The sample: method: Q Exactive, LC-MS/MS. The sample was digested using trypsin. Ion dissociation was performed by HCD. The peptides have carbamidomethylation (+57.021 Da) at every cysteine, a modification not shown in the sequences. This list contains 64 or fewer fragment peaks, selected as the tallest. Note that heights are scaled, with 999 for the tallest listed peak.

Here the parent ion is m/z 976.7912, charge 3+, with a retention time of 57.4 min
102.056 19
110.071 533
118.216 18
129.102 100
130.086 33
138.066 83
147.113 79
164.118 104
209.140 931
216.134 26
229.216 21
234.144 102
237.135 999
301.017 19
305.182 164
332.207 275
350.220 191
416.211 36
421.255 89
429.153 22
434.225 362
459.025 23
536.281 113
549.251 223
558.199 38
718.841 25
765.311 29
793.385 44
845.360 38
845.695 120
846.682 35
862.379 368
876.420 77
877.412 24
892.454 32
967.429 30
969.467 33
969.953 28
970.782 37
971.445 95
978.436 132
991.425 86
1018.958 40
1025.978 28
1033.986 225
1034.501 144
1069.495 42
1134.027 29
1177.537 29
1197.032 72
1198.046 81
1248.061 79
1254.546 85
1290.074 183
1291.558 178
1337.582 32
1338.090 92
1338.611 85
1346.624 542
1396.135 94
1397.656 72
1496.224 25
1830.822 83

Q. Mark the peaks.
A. 147.113 -> y1 | 234.144 -> y2 | 305.182 -> y3 | 434.225 -> y4 | 549.251 -> y5 | 862.379 -> y8 | 991.425 -> y9 | 1177.537 -> y11 | 1018.958 -> y18++ | 1197.032 -> y21++ | 1254.546 -> y22++ | 1290.074 -> y23++ | 1346.624 -> y24++ | 1396.135 -> y25++ | 237.135 -> b2 | 350.220 -> b3 | 421.255 -> b4 | 536.281 -> b5 | 793.385 -> b7 | 892.454 -> b8 | 876.420 -> b15++ | 969.467 -> b17++ | 1033.986 -> b18++ | 1248.061 -> b22++ | 129.102 -> y1-H2O | 130.086 -> y1-NH3 | 216.134 -> y2-H2O | 416.211 -> y4-H2O | 845.360 -> y8-NH3 | 1338.090 -> y24-NH3++ | 332.207 -> b3-H2O | 209.140 -> a2 | 970.782 -> prec-H2O+++ | 102.056 -> E immonium | 110.071 -> H immonium

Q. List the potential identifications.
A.
1. HVIADQEVMETNRVESVEPSEN(+0.98)EASK	secure, 99%

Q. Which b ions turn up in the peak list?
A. b2, b3, b4, b5, b7, b8, b15, b17, b18 and b22.

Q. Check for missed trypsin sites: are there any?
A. The peptide has 1, after R13.

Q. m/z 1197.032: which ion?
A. m/z 1197.032 is labelled y21++, which refers to the last 21 residues (QEVMETNRVESVEPSENEASK), charge 2+.

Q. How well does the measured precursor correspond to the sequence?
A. We calculate m/z 976.7891, so the error is +2.2 ppm.